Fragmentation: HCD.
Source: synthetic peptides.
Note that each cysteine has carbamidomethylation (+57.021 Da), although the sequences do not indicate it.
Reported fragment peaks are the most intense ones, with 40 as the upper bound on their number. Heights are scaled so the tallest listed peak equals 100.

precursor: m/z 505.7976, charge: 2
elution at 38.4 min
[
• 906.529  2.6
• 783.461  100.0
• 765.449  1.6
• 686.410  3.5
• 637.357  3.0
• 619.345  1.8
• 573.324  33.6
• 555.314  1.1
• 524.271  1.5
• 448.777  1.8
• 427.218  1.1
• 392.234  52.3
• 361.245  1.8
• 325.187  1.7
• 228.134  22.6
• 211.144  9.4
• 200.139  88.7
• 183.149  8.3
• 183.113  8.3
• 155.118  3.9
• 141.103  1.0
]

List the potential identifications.
NLPLPDTIK (99%)

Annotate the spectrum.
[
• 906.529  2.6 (?)
• 783.461  100.0 (y7)
• 765.449  1.6 (y7-H2O)
• 686.410  3.5 (y6)
• 637.357  3.0 (int PLPDTI)
• 619.345  1.8 (?)
• 573.324  33.6 (y5)
• 555.314  1.1 (y5-H2O)
• 524.271  1.5 (int PLPDT)
• 448.777  1.8 (y8(2+))
• 427.218  1.1 (int LPDT)
• 392.234  52.3 (y7(2+))
• 361.245  1.8 (y3)
• 325.187  1.7 (b3)
• 228.134  22.6 (b2)
• 211.144  9.4 (int LP)
• 200.139  88.7 (a2)
• 183.149  8.3 (int LP-CO)
• 183.113  8.3 (?)
• 155.118  3.9 (?)
• 141.103  1.0 (?)
]